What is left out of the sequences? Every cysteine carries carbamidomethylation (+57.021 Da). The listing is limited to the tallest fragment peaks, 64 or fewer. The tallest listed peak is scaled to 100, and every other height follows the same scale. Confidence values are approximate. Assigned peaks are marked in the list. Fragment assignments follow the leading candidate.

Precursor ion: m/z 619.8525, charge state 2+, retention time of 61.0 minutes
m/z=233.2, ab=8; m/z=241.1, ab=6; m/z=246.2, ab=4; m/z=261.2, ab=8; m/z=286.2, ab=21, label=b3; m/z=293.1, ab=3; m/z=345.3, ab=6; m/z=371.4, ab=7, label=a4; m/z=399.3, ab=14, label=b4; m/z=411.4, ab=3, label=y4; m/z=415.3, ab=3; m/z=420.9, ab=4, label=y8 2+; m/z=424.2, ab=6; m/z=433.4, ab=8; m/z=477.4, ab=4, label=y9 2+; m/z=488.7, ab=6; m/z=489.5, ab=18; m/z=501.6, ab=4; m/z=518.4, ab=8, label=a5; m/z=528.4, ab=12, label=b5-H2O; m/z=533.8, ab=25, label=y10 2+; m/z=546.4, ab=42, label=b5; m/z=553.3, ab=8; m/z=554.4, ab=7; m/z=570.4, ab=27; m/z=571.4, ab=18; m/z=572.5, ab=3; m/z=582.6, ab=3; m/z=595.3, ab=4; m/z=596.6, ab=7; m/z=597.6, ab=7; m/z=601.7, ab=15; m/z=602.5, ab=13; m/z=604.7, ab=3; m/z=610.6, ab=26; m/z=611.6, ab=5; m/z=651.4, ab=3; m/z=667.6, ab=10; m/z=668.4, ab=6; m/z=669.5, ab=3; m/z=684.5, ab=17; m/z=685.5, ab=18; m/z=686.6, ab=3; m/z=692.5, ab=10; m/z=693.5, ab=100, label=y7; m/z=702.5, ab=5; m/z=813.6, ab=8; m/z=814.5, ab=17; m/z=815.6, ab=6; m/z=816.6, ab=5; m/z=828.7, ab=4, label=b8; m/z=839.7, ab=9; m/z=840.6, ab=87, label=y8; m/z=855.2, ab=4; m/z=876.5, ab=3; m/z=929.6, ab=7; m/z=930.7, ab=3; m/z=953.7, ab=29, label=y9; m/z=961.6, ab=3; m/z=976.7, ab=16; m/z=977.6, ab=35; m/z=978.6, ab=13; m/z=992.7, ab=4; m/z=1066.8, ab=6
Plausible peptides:
  TAIIFPGQGAQK(+8.01): 0.99
Chemical formula: C50[13C]6H91N13[15N]2O16; Theoretical neutral mass: 1237.6910 Da; Mass error: -0.5 ppm; Explained intensity: 45%; Bonds covered: 5 of 11; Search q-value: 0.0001; Measured neutral mass: 1237.690 Da

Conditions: In terms of species, the sample is from Staphylococcus aureus subsp. aureus str. Newman. Cleavage enzyme: trypsin. Acquired with CID fragmentation. The fragment scans are low resolution (about ±0.5 m/z).